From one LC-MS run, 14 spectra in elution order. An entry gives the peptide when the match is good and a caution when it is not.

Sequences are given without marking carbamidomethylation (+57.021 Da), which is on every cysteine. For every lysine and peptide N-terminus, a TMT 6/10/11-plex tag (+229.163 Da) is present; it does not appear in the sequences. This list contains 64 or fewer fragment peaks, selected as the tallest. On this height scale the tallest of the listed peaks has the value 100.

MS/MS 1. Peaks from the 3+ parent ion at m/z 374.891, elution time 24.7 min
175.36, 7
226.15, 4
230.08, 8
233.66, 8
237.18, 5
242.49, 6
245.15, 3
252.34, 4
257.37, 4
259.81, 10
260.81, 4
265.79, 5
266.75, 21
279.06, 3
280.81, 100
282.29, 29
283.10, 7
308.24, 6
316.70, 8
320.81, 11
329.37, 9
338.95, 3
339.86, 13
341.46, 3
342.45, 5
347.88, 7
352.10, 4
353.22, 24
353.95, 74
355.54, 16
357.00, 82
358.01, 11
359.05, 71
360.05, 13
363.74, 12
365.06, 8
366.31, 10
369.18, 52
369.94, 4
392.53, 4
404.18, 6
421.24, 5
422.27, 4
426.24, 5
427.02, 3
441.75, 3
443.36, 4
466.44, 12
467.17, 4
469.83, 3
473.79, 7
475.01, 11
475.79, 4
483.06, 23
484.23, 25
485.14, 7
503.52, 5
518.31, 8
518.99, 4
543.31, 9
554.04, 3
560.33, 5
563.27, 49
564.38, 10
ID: SRSPPPPR, moderate, 80%
Observed mass: 1121.651 Da
Ion assignments:
369.18,y3 +PPR
233.66,y4++ +P
563.27,y5 +P
282.29,y5++
560.33,b3 +SRS
280.81,b3++
329.37,b4++ +P
475.01,b7++ +PPP
543.31,b3-NH3
564.38,y5 13C

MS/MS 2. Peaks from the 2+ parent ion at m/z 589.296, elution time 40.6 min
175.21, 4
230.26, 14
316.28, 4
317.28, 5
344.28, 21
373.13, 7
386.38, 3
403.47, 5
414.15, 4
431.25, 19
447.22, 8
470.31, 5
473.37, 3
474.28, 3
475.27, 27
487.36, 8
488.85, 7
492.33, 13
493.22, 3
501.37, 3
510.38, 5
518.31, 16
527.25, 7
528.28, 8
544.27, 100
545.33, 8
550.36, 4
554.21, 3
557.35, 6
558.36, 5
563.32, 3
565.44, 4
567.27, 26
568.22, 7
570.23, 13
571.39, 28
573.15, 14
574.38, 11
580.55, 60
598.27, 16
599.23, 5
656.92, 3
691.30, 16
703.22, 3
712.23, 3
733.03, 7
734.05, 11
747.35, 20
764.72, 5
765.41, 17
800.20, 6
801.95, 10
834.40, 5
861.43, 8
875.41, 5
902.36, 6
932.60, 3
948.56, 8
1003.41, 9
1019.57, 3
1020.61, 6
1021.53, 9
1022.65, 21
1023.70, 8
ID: NMDTPNTR, low, 60%
Observed mass: 1176.577 Da
Ion assignments:
175.21,y1 +R
487.36,y4 +PNT
834.40,y7 +MDT
344.28,b1 +N
475.27,b2 +M
691.30,b4 +DT
902.36,b6 +PN
1003.41,b7 +T
373.13,y3-NH3
470.31,y4-NH3
570.23,y5-H2O
571.39,y5-NH3
573.15,b3-NH3
316.28,a1
447.22,a2
580.55,prec-H2O++

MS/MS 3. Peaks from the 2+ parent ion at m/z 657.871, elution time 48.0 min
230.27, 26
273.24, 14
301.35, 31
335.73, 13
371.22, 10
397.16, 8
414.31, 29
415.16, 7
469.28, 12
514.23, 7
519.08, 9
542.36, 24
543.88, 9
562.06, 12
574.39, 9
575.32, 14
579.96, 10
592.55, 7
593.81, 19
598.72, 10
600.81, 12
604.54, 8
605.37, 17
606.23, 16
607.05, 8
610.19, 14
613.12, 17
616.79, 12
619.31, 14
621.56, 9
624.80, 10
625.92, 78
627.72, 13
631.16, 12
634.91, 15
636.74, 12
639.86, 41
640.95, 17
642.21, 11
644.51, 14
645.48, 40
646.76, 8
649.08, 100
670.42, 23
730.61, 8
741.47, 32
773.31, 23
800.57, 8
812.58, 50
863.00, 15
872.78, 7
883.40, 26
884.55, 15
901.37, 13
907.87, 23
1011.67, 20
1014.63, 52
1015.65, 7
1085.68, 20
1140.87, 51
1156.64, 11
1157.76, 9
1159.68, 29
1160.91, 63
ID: ALQQAEAAQR, high, 85%
Chemical formula: C52[13C]4H96N17[15N]O18 | Calculated mass: 1313.7255 Da | Intensity explained: 37% | Protein match: EamA family transporter (PAPYR_3150, A0ABQ8US32) | Observed mass: 1313.727 Da | Order not shown by the fragments: E6-Q9
Ion assignments:
574.39,y5
645.48,y6 +A
773.31,y7 +Q
901.37,y8 +Q
1014.63,y9 +L
301.35,b1 +A
414.31,b2 +L
542.36,b3 +Q
670.42,b4 +Q
741.47,b5 +A
1140.87,b9
397.16,b2-NH3
273.24,a1
514.23,a3
649.08,prec-H2O++
415.16,b2 13C
1015.65,y9 13C

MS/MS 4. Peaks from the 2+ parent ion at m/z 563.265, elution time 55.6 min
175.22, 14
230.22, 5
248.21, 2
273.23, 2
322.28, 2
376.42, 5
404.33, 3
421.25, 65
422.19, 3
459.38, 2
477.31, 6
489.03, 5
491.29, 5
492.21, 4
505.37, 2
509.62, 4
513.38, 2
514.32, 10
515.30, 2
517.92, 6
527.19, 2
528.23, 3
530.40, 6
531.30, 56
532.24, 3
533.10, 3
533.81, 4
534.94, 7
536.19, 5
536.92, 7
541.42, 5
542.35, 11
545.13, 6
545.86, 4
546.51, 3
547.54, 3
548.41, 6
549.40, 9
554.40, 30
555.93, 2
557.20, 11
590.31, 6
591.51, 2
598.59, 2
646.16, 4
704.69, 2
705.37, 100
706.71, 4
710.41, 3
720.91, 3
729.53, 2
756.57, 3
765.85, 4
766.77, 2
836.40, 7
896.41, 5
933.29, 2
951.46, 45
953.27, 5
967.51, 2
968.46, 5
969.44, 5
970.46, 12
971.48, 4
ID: SCLDMDR, moderate, 65%
Observed mass: 1124.515 Da
Ion assignments:
175.22,y1 +R
421.25,y3 +MD
477.31,b2 +SC
590.31,b3 +L
705.37,b4 +D
836.40,b5 +M
951.46,b6 +D
273.23,y2-NH3
554.40,prec-H2O++
422.19,y3 13C

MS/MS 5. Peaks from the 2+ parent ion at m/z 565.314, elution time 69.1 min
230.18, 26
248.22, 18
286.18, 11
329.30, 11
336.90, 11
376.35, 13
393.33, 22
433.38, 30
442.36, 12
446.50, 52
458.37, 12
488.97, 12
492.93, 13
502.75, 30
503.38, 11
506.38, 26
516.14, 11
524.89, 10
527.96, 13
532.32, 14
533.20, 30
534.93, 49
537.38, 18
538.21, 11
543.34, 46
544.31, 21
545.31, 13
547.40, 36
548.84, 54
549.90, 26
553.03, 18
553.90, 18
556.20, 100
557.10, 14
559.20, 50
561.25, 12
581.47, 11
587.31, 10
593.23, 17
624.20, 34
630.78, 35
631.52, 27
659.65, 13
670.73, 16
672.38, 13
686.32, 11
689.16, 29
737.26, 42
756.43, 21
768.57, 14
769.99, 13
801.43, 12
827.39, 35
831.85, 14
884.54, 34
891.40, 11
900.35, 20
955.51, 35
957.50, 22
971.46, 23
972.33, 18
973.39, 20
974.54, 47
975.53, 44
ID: YLSYAGAR, high, 95%
Chemical formula: C49[13C]4H81N12[15N]O14 | Calculated mass: 1128.6130 Da | Intensity explained: 26% | Protein match: Alkylbase DNA N-glycosylase (PAPYR_5152, A0ABQ8UIN2) | Observed mass: 1128.613 Da | Order not shown by the fragments: none
Ion assignments:
537.38,y5
624.20,y6 +S
737.26,y7 +L
393.33,b1 +Y
506.38,b2 +L
593.23,b3 +S
756.43,b4 +Y
827.39,b5 +A
884.54,b6 +G
955.51,b7 +A
286.18,y3-NH3
556.20,prec-H2O++

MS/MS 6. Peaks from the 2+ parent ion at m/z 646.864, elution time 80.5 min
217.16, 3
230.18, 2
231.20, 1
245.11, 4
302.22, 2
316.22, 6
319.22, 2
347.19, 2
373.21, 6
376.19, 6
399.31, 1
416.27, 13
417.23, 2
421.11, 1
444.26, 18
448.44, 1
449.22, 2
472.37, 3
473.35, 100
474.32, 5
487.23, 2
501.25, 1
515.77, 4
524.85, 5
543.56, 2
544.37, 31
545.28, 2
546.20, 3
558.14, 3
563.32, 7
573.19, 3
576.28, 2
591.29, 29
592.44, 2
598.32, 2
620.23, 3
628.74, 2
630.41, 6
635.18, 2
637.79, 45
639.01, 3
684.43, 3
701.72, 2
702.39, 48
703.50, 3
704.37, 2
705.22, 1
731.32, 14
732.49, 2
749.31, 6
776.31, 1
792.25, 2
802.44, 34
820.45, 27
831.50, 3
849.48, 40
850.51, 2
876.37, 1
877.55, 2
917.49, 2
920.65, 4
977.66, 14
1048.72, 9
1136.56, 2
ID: no reliable match
Observed mass: 1291.713 Da

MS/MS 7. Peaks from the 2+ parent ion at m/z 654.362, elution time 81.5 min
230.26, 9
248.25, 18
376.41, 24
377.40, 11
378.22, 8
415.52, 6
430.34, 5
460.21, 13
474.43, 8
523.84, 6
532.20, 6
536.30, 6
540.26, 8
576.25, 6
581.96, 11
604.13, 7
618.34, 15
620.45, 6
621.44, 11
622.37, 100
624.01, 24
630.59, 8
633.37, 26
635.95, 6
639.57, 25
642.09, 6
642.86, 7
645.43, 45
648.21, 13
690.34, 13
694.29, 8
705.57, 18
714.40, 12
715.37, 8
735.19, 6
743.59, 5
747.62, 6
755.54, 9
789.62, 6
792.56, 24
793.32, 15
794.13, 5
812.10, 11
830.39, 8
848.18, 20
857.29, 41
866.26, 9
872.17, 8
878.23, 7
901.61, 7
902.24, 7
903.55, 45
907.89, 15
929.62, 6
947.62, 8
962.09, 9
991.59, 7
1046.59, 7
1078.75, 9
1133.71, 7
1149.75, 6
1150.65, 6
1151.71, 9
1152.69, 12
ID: SLMEASVVSR, high, 95%
Chemical formula: C52[13C]4H99N14[15N]O18S | Calculated mass: 1306.7118 Da | Intensity explained: 18% | Protein match: Uncharacterized protein (PAPYR_4609, A0ABQ8UPR5) | Observed mass: 1306.709 Da | Order not shown by the fragments: M3-E4, A5-S6
Ion assignments:
460.21,y4
618.34,y6 +AS
991.59,y9 +LME
430.34,b2 +SL
690.34,b4 +ME
848.18,b6 +AS
947.62,b7 +V
1046.59,b8 +V
1133.71,b9 +S
830.39,b6-H2O
929.62,b7-H2O
645.43,prec-H2O++

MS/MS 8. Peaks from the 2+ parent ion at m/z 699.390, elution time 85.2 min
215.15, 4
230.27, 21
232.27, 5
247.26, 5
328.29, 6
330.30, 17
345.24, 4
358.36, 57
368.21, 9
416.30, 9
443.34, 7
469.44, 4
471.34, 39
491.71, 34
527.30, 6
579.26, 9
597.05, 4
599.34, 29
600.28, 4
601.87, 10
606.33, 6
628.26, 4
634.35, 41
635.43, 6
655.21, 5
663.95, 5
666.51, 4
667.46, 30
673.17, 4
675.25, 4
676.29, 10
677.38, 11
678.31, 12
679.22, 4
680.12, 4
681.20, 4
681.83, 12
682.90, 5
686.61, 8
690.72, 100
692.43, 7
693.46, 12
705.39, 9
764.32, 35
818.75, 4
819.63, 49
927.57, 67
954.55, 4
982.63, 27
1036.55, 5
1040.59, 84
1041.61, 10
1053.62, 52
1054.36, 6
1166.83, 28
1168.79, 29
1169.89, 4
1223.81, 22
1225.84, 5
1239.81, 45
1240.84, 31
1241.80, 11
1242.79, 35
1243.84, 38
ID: no peptide assigned
Observed mass: 1396.765 Da

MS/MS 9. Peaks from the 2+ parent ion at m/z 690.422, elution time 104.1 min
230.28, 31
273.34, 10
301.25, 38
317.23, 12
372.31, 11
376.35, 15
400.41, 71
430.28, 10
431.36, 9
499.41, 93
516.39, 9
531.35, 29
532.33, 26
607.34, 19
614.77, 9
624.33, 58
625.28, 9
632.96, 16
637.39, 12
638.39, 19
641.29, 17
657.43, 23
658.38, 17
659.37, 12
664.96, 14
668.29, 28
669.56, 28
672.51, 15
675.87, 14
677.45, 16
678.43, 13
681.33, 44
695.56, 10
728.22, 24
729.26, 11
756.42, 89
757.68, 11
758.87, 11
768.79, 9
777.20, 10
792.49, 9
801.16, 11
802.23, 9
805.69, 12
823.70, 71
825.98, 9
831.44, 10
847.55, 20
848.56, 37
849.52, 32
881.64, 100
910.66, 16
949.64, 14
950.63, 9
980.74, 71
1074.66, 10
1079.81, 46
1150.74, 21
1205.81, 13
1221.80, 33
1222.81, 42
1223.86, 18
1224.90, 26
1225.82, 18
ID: AVVWAPGPVVR, very high, 98%
Chemical formula: C63[13C]4H107N16[15N]O14 | Calculated mass: 1378.8288 Da | Intensity explained: 45% | Protein match: DNA double-strand break repair Rad50 ATPase (PAPYR_5885, A0ABQ8UKV2) | Observed mass: 1378.829 Da | Order not shown by the fragments: P6-G7, P8-V10
Ion assignments:
624.33,y6
695.56,y7 +A
881.64,y8 +W
980.74,y9 +V
1079.81,y10 +V
301.25,b1 +A
400.41,b2 +V
499.41,b3 +V
756.42,b5 +WA
910.66,b7 +PG
1205.81,b10 +PVV
273.34,a1
372.31,a2
657.43,a4
681.33,prec-H2O++
625.28,y6 13C

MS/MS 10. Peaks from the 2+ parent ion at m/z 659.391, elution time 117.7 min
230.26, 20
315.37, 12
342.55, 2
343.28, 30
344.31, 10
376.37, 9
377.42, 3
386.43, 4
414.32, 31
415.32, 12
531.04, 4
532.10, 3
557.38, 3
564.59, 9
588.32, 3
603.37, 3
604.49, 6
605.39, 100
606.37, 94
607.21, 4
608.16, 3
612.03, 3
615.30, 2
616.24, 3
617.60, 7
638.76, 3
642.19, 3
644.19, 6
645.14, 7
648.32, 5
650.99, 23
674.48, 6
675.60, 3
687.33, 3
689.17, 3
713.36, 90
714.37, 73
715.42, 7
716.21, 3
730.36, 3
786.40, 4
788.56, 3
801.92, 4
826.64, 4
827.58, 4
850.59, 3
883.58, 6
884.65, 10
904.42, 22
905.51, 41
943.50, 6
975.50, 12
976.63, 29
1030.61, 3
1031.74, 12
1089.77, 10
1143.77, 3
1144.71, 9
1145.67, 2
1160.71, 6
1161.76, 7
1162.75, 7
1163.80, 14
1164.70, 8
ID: LAPSDIGFLR, high, 85%
Chemical formula: C58[13C]4H101N14[15N]O16 | Calculated mass: 1316.7655 Da | Intensity explained: 39% | Protein match: Uncharacterized protein (PAPYR_8014, A0ABQ8UG89) | Observed mass: 1316.767 Da | Order not shown by the fragments: P3-D5, I6-G7
Ion assignments:
605.39,y5
904.42,y8 +PSD
975.50,y9 +A
343.28,b1 +L
414.32,b2 +A
713.36,b5 +PSD
883.58,b7 +IG
1030.61,b8 +F
1143.77,b9 +L
588.32,y5-NH3
315.37,a1
386.43,a2
415.32,b2 13C

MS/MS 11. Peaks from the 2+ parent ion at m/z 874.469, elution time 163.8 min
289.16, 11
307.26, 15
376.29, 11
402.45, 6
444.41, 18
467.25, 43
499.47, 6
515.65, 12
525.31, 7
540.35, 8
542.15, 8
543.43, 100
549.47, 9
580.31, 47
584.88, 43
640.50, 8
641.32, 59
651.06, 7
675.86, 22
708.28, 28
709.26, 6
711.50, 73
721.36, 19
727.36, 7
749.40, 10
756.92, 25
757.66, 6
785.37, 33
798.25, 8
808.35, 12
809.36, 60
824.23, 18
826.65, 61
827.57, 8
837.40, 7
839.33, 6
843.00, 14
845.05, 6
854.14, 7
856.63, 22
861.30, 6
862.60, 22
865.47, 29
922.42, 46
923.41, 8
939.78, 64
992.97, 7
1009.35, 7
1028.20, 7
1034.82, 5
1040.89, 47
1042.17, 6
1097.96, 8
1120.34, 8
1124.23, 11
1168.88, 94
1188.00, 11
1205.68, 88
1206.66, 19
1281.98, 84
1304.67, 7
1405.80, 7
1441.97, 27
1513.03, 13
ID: not identified
Observed mass: 1746.923 Da

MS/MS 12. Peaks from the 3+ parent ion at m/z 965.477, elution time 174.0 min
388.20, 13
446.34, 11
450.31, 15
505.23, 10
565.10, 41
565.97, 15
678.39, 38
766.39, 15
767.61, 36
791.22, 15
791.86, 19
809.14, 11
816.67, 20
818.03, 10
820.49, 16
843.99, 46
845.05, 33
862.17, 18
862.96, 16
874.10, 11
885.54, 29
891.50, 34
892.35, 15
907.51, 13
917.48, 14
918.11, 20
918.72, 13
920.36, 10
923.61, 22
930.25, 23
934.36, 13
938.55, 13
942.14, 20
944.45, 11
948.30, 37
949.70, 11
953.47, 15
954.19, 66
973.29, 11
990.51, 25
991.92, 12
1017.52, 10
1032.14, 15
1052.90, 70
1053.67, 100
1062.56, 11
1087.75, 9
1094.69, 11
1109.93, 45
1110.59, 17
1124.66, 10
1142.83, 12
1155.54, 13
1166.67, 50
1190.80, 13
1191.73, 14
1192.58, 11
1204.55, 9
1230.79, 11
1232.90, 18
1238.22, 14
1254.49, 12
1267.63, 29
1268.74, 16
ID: GTPGFMAPELCAATAEAQALLDSGMR, high, 90%
Chemical formula: C120[13C]4H201N32[15N]O40S3 | Calculated mass: 2893.3975 Da | Intensity explained: 31% | Protein match: non-specific serine/threonine protein kinase (PAPYR_9255, A0ABQ8U8W4) | Observed mass: 2893.409 Da | Order not shown by the fragments: G1-T2, P3-M6, E9-L10, C11-E16, Q18-A19, S23-R26
Ion assignments:
450.31,y4
565.10,y5 +D
678.39,y6 +L
990.51,y9 +QAL
954.19,y18++
388.20,b2 +GT
820.49,b6
891.50,b7 +A
1230.79,b10 +PEL
917.48,b16++
1052.90,b19++ +AQA
843.99,b15-H2O++
565.97,y5 13C
892.35,b7 13C

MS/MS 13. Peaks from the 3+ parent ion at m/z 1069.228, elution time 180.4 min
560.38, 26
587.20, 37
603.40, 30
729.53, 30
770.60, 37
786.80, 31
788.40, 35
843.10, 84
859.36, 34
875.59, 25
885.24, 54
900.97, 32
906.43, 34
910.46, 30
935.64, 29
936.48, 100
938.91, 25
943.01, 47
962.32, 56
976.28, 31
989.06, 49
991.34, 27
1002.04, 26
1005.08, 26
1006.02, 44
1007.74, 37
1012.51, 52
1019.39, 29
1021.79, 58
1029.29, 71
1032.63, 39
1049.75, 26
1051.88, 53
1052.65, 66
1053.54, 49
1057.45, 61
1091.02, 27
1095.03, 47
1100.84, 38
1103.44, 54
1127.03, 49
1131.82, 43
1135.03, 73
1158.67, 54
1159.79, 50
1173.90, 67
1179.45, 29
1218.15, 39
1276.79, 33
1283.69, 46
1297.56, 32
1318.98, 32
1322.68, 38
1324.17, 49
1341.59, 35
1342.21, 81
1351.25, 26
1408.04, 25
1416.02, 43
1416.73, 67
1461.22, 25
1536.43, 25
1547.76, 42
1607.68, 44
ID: none found
Observed mass: 3204.662 Da

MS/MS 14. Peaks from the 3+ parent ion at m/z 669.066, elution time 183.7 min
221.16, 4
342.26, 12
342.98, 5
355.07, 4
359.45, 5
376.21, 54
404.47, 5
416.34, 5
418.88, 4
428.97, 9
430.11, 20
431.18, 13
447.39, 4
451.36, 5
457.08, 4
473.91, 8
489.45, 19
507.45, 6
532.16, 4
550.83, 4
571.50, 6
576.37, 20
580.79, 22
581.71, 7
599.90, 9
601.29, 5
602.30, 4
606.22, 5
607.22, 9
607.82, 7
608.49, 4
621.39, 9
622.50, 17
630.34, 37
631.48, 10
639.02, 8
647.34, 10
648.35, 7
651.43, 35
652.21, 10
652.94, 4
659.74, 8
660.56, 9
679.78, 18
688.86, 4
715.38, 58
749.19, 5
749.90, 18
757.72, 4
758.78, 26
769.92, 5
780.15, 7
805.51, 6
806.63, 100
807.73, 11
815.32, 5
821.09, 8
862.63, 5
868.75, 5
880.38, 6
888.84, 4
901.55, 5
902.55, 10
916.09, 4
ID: MIPFLAEEVVASLK, very high, 98%
Chemical formula: C88[13C]8H159N17[15N]2O24S | Calculated mass: 2004.1735 Da | Intensity explained: 52% | Protein match: Uncharacterized protein (PAPYR_2778, A0ABQ8UP22) | Observed mass: 2004.176 Da | Order not shown by the fragments: M1-A6
Ion assignments:
376.21,y1 +K
489.45,y2 +L
576.37,y3 +S
647.34,y4 +A
902.55,b6
580.79,b8++ +EE
630.34,b9++ +V
679.78,b10++ +V
715.38,b11++ +A
758.78,b12++ +S
621.39,b9-H2O++
749.90,b12-H2O++
806.63,b13-H2O++

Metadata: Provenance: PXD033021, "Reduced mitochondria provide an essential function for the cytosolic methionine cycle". The sample was taken from Paratrimastix pyriformis. Conditions of this sample: material: cells; tmt channels: differential centrifugation subcellular fractions (LOPIT). enzyme=trypsin. Fragment spectra were generated by CID and measured on Orbitrap Fusion. Fragment m/z values are accurate only to about 0.5.